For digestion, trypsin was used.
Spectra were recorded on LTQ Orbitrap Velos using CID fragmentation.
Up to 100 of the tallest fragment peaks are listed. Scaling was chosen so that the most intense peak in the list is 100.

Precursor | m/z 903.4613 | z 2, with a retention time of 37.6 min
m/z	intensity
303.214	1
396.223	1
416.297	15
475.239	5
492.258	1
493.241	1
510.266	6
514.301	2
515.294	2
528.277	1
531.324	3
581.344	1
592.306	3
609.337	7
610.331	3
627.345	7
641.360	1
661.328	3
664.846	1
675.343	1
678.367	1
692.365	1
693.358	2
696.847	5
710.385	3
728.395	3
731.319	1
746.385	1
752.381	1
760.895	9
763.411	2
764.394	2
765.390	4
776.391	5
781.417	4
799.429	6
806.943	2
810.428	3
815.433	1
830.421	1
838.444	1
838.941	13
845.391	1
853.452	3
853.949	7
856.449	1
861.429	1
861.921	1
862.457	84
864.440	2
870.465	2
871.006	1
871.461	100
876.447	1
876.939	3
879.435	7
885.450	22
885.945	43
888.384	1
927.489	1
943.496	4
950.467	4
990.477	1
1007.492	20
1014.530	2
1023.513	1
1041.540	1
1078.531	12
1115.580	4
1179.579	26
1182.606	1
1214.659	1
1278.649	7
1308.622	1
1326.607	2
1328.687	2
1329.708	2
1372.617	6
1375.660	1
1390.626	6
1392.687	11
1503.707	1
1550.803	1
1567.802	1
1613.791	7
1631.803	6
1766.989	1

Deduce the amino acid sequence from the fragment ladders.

The precursor has m/z 903.4613 and charge 2+, which gives a neutral mass of 1804.908 Da.

For the y series, read from the C-terminus and start from water plus a proton (19.018):
y2 303.214: +284.196 = a gap that could be K + R
y3 416.297: +113.083 = L/I
y4 531.324: +115.027 = D
y6 765.390: +234.066 = a gap that could be C + M, or M(+15.99) + S
y7 879.435: +114.045 = N
y8 950.467: +71.032 = A
y9 1007.492: +57.025 = G
y10 1078.531: +71.039 = A
y11 1179.579: +101.048 = T
y12 1278.649: +99.070 = V
y13 1392.687: +114.038 = N
The whole peptide (MH+) lies 413.23 above the last y ion, matching residues not identified by this step

b series, N-terminal end first, starting from the mass of a proton (1.007):
b 528.277: +527.270 = residues not identified by this step
b 627.345: +99.068 = V
b 728.395: +101.050 = T
b 799.429: +71.034 = A
b 856.449: +57.020 = G
b 927.489: +71.040 = A
b 1041.540: +114.051 = N
b 1390.626: +349.086 = residues not identified by this step
b 1503.707: +113.081 = L/I
b 1631.803: +128.096 = K
From the final b ion to the whole peptide (MH+ minus water): 156.10 = R

Partial sequence: <413.23>NVTAGAN<234.066>DLKR. Any L could be I.

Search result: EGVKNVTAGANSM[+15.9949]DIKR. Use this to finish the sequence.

413.23 Da is EGVK, whose residues add up to 413.227.
234.066 Da is SM[+15.9949], whose residues add up to 234.067.
Its calculated mass is 1804.910 Da, and the precursor gives 1804.908.

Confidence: 99%
Annotation: y2 (303.214), b4-18 (396.223), y3 (416.297), b5-18 (510.266), y4-17 (514.301), b5 (528.277), y4 (531.324), b6-18 (609.337), b6 (627.345), y5-17 (661.328), y13-64^2 (664.846), y13^2 (696.847), b7-18 (710.385), b7 (728.395), y14-17^2 (752.381), y14^2 (760.895), y6 (765.390), b8-18 (781.417), b8 (799.429), y16-64^2 (806.943), y15^2 (810.428), y7-64 (815.433), y16-17^2 (830.421), b9-18 (838.444), y16^2 (838.941), b9 (856.449), y7-18 (861.429), precursor-64^2 (871.461), y7 (879.435), b10 (927.489), y9-64 (943.496), y8 (950.467), y9 (1007.492), y10-64 (1014.530), b11-18 (1023.513), b11 (1041.540), y10 (1078.531), y11-64 (1115.580), y11 (1179.579), y12 (1278.649), y13-64 (1328.687), b14-18 (1372.617), y13-17 (1375.660), b14 (1390.626), y13 (1392.687), b15 (1503.707), b16-64 (1567.802), b16-18 (1613.791), b16 (1631.803)